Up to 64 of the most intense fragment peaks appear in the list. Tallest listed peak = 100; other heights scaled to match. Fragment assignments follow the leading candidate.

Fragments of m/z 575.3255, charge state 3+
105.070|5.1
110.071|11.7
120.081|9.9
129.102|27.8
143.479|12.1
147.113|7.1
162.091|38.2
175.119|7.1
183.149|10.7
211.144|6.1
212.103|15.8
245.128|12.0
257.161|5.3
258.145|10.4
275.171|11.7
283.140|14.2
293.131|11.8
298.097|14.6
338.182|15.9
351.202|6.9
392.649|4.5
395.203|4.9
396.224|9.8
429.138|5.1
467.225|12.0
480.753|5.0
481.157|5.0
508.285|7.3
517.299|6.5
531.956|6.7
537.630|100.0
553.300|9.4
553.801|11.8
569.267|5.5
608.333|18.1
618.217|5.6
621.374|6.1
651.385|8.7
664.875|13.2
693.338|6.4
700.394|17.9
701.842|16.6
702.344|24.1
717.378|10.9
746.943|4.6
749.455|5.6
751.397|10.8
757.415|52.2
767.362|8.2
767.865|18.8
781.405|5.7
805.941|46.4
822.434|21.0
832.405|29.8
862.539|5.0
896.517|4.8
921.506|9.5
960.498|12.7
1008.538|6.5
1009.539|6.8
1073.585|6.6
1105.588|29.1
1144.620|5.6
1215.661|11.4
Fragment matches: y1 at 147.113, y2 at 275.171, y4 at 517.299, y6 at 717.378, y7 at 832.405, y8 at 960.498, y8²⁺ at 480.753, y9 at 1073.585, y10 at 1144.620, y11 at 1215.661, y11²⁺ at 608.333, y12²⁺ at 664.875, y13²⁺ at 700.394, y14²⁺ at 757.415, y15²⁺ at 805.941, y15³⁺ at 537.630, b2 at 211.144, b4 at 396.224, b7 at 651.385, y1-H2O at 129.102, y2-H2O at 257.161, y2-NH3 at 258.145, a2 at 183.149, internal PNA at 283.140
Ranked matches:
#1 LPNAIAALKDAELEQK 99%
Formula: C76H130N20O25; Calculated mass: 1722.9516 Da; Mass error: +1.8 ppm; Explained intensity: 51%; Bonds covered: 13 of 15; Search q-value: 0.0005; Protein: Mitotic chromosome and X-chromosome-associated protein mix-1 (mix-1, Q09591); Taxon: Caenorhabditis elegans; Neutral mass: 1722.955 Da; Order not fixed by the main ion series: A11-E12, L13-E14

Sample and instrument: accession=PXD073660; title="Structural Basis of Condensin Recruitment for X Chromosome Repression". The sample analysed here came from Caenorhabditis elegans. The sample: treatment: BS3 cross-linking; dose: 0.5 mM BS3; extract: in-gel trypsin digest of cross-linked bands. Protein cleavage by trypsin. Spectrometer: Orbitrap Ascend.